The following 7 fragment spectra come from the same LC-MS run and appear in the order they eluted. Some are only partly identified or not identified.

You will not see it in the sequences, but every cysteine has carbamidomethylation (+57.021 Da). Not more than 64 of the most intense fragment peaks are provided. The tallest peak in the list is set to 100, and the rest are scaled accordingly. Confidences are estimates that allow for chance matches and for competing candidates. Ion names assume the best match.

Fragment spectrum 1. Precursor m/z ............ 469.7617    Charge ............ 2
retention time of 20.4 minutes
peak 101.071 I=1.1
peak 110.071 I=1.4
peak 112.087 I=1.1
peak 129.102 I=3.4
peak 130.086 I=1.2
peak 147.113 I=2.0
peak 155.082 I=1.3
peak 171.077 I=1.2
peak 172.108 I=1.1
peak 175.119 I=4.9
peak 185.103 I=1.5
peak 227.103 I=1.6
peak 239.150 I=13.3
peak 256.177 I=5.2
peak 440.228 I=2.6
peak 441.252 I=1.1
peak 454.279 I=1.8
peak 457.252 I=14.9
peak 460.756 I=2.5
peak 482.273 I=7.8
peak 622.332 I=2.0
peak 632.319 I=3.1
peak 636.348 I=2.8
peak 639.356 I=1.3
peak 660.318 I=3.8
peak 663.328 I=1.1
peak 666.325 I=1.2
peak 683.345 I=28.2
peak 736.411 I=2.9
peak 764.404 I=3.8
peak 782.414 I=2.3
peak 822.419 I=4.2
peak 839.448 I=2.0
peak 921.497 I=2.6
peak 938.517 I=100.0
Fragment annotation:
immonium Q: 101.071
immonium R-NH3: 112.087
internal PG: 155.082
y1: 175.119
internal PE: 227.103
b2-NH3: 239.150
b2: 256.177
y4-NH3: 440.228
a4: 454.279
y4: 457.252
parent-H2O++: 460.756
b4: 482.273
b6: 636.348
y6-NH3: 666.325
y6: 683.345
a7: 736.411
b7: 764.404
y7-NH3: 822.419
y7: 839.448
parent: 938.517
Proposed sequence: VRPEPGQR
Chance of being right: 0.99
Modified residues: none
Cleavages seen: 5 of 7
Neutral mass: 937.509 Da
Order taken from the database: P3-E4, P5-G6

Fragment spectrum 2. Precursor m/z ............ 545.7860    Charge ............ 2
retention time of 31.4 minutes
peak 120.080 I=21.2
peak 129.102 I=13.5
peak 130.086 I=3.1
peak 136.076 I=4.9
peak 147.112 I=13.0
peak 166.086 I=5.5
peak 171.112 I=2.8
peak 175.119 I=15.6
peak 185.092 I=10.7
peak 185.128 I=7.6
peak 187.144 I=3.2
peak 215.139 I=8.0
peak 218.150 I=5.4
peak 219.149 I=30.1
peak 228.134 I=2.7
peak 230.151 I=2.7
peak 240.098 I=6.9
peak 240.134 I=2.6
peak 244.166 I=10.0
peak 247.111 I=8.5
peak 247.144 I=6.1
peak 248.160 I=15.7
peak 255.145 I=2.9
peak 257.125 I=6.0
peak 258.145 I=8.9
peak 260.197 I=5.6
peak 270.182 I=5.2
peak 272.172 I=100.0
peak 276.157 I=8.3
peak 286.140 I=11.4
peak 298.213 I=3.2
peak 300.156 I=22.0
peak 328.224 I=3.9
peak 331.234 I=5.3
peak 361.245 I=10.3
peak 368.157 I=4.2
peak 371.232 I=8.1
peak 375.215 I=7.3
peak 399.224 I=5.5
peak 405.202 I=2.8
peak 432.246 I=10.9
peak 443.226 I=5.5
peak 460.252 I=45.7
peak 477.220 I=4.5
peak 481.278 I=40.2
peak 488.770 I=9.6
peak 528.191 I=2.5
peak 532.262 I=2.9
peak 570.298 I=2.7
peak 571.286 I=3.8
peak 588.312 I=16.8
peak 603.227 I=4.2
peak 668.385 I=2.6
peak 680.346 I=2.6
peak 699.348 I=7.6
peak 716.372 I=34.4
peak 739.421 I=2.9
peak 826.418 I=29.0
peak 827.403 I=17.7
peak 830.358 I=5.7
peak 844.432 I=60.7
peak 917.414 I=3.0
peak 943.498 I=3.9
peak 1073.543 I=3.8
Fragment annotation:
immonium F: 120.080
y1: 175.119
internal PS: 185.092
a2: 219.149
internal VQ: 228.134
b2: 247.144
internal QQ: 257.125
y5-NH3++: 286.140
y4-NH3: 443.226
y4: 460.252
y5-H2O: 570.298
y5-NH3: 571.286
y5: 588.312
y6-NH3: 699.348
y6: 716.372
y7-H2O: 826.418
y7-NH3: 827.403
y7: 844.432
y8: 943.498
Proposed sequence: FVQQQPSTR
Chance of being right: 0.99
Modified residues: none
Cleavages seen: 6 of 8
Neutral mass: 1089.557 Da
Order taken from the database: P6-T8

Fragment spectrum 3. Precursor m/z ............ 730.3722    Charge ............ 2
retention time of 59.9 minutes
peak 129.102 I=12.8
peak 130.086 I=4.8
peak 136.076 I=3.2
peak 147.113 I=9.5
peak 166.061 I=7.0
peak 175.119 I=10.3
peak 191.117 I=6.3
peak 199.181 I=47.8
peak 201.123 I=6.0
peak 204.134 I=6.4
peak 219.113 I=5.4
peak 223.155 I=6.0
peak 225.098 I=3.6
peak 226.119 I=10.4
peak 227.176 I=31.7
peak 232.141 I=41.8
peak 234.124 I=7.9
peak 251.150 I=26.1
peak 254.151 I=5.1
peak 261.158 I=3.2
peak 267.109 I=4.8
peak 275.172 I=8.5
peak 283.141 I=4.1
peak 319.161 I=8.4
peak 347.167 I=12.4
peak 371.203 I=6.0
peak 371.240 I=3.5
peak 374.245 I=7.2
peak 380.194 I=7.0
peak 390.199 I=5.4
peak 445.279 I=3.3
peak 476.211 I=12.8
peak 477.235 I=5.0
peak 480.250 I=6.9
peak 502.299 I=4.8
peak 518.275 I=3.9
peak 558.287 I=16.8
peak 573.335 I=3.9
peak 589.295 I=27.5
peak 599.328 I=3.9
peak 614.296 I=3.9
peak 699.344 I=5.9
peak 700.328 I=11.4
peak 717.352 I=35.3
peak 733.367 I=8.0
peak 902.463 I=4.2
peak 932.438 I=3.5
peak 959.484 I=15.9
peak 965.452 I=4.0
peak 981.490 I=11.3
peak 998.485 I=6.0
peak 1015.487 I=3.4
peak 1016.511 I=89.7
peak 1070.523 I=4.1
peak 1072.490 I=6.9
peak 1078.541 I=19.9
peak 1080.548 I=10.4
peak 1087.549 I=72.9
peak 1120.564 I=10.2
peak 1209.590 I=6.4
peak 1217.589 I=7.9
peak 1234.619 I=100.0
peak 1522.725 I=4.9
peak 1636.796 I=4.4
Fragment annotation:
y1-H2O: 129.102
y1-NH3: 130.086
y1: 147.113
y2: 204.134
a2: 223.155
b2: 251.150
y3: 275.172
b3: 380.194
y5: 445.279
y6: 502.299
y7: 573.335
b5: 614.296
y8: 733.367
b10: 1072.490
y11: 1080.548
y12: 1209.590
Proposed sequence: LHESFICAGGIAGK
Chance of being right: 0.90
Modified residues: only the fixed ones
Cleavages seen: 11 of 13
Neutral mass: 1458.730 Da
Order taken from the database: L1-H2, S4-F5

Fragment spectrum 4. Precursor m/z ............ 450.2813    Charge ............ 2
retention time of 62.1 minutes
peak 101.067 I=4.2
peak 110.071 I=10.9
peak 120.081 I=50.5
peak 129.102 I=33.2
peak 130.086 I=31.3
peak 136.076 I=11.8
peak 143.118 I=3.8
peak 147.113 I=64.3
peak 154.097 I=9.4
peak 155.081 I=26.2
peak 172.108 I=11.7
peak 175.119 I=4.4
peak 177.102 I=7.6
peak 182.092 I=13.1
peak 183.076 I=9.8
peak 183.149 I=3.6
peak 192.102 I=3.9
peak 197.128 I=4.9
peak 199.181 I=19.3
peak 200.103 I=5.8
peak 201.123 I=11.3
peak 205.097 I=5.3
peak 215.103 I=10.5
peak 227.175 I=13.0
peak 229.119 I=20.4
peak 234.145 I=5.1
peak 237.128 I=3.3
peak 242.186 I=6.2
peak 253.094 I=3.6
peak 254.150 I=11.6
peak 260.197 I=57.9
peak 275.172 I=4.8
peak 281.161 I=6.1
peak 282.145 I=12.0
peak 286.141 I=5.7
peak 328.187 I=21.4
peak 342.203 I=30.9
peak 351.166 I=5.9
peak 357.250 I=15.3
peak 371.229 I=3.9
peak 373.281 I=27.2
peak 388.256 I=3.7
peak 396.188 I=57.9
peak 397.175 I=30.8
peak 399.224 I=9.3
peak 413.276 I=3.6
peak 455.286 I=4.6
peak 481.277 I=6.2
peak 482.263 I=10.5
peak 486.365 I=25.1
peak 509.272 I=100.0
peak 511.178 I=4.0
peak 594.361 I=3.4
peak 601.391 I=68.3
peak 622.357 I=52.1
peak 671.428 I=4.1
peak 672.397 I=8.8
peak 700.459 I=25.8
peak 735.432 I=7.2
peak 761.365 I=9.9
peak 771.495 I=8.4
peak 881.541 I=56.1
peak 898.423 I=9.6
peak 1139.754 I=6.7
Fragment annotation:
y1-H2O: 129.102
y1-NH3: 130.086
y1: 147.113
a2: 172.108
b2-H2O: 182.092
b2-NH3: 183.076
internal II-CO: 199.181
b2: 200.103
internal DI-CO: 201.123
internal VD: 215.103
internal II: 227.175
internal DI: 229.119
y2-H2O: 242.186
y2: 260.197
b3-H2O: 281.161
b3-NH3: 282.145
internal AVD: 286.141
internal VDI: 328.187
internal DII: 342.203
y3: 373.281
b4-H2O: 396.188
b4-NH3: 397.175
internal AVDI: 399.224
internal DIII: 455.286
y4: 486.365
b5-H2O: 509.272
y5: 601.391
b6-H2O: 622.357
y6: 700.459
y7: 771.495
Proposed sequence: QAVDIIIK
Chance of being right: 0.99
Modified residues: none
Cleavages seen: 7 of 7
Neutral mass: 898.548 Da
Order taken from the database: none

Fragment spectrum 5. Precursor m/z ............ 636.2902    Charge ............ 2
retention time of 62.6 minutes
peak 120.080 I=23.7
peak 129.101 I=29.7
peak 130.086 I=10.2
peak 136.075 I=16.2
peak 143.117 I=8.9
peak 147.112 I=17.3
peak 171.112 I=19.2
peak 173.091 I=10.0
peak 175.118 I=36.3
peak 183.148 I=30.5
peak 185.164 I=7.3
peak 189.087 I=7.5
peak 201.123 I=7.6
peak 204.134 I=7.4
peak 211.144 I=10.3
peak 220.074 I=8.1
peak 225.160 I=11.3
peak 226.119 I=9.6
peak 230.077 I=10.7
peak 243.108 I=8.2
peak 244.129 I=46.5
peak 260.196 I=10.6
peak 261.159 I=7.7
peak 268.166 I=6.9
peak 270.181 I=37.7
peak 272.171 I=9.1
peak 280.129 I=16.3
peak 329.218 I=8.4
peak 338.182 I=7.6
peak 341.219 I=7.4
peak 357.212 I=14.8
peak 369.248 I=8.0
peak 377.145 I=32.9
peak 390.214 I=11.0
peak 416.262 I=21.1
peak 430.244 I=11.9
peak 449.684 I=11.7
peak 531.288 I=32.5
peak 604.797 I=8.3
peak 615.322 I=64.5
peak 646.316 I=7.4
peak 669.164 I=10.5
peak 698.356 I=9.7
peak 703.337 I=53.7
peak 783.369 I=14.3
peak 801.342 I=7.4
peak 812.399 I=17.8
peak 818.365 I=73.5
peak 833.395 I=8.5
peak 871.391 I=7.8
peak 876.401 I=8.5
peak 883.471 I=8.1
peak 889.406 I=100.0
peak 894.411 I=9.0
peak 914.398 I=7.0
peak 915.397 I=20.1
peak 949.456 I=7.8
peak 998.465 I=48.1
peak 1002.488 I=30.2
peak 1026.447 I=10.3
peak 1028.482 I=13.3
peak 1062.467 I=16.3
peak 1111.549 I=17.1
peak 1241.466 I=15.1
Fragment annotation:
y1-H2O: 129.101
y1-NH3: 130.086
immonium Y: 136.075
y1: 147.112
y2: 204.134
a2: 220.074
y3: 390.214
y6: 783.369
y9: 1111.549
Proposed sequence: CSLQTYEWGK
Chance of being right: 0.70
Other candidates: CLSQTYEWGK (prob. 0.20)
Two adjacent residues could be the other way round.
Neutral mass: 1270.566 Da

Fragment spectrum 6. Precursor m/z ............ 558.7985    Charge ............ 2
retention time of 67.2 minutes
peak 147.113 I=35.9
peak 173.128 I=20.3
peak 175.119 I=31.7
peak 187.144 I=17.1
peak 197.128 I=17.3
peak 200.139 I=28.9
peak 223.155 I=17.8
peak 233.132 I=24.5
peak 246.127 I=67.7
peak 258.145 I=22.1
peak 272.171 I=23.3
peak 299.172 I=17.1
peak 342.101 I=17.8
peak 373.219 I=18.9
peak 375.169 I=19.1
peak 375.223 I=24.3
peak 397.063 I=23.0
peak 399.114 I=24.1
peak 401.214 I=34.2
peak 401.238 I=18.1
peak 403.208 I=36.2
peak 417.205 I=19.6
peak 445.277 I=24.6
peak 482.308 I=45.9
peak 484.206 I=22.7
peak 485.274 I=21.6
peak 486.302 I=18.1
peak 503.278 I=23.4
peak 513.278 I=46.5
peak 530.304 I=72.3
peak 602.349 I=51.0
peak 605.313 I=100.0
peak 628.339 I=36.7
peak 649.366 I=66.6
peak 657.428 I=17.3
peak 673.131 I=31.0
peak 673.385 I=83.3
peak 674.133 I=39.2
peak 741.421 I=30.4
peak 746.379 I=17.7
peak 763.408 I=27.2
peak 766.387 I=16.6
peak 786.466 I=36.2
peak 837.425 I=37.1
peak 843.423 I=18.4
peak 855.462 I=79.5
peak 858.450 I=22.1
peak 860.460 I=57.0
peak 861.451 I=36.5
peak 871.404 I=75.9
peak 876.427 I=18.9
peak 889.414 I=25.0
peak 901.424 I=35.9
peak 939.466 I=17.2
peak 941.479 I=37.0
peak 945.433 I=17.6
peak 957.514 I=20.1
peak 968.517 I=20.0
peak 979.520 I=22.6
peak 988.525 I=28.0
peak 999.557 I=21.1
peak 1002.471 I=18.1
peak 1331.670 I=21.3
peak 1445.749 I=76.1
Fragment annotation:
y1: 147.113
y3-NH3: 258.145
y5: 445.277
y7: 657.428
y10: 988.525
Proposed sequence: GADDTVLGLAGK
Chance of being right: 0.80
Other candidates: M[Oxidation]LNIQVPER picked at isotope +1 (prob. 0.10)
The fragments do not clearly separate these candidates.
Neutral mass: 1115.582 Da

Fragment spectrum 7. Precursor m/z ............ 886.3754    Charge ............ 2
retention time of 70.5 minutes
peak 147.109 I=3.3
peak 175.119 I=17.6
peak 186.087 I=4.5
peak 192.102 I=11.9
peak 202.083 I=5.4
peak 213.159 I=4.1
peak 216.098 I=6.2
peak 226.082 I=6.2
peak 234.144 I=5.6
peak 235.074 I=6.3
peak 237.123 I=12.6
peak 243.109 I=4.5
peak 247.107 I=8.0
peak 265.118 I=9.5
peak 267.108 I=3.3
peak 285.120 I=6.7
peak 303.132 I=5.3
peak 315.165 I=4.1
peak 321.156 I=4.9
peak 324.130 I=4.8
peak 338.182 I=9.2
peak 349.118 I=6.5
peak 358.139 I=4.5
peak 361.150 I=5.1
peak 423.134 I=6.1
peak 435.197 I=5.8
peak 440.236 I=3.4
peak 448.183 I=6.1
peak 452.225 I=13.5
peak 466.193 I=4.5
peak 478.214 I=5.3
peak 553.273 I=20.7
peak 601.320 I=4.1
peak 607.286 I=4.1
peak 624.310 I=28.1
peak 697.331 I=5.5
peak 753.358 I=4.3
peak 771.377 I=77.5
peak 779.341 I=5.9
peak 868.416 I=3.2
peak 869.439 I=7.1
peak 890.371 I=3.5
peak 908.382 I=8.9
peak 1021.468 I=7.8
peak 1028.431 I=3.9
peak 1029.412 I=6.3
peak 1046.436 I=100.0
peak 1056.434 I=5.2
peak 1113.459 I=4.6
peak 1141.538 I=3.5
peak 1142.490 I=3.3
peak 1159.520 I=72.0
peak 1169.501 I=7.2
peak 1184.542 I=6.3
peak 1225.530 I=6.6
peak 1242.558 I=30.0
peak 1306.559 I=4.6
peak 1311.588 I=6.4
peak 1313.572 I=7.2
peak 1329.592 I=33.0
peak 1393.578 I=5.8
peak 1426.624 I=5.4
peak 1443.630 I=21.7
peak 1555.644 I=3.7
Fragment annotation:
y1: 175.119
internal NS: 202.083
internal TN: 216.098
internal SM[Oxidation]: 235.074
a2: 237.123
b2-H2O: 247.107
b2: 265.118
internal TNS-H2O: 285.120
internal TNS: 303.132
y2-NH3: 321.156
y2: 338.182
internal NSM[Oxidation]: 349.118
b3-H2O: 361.150
internal CDF: 423.134
y3-NH3: 435.197
b4-H2O: 448.183
y3: 452.225
b4: 466.193
y4: 553.273
y5-NH3: 607.286
y5: 624.310
y6: 771.377
y8-H2O: 1028.431
y8-NH3: 1029.412
y8: 1046.436
y9-NH3: 1142.490
y9: 1159.520
y10-CH4SO: 1242.558
y10: 1306.559
y11-CH4SO: 1329.592
y11: 1393.578
y12-CH4SO: 1443.630
Proposed sequence: YTNSM[Oxidation]LCDFATNYR
Chance of being right: 0.99
Modified residues: oxidation on M5
Cleavages seen: 11 of 13
Neutral mass: 1770.736 Da
Order taken from the database: Y1-T2, C7-D8

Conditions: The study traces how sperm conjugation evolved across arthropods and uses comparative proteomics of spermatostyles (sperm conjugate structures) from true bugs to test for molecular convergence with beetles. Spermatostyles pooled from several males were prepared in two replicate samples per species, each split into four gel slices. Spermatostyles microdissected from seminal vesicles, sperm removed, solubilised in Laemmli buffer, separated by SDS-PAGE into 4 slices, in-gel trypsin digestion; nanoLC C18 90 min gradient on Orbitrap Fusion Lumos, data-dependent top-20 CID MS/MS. Conditions of this sample: organism: Cuerna striata; material: spermatostyles (pooled from several males); extract: SDS-PAGE gel slice, in-gel tryptic digest; fraction: gel slice 3. The proteins had been digested by trypsin. The instrument in this experiment was Orbitrap Fusion Lumos.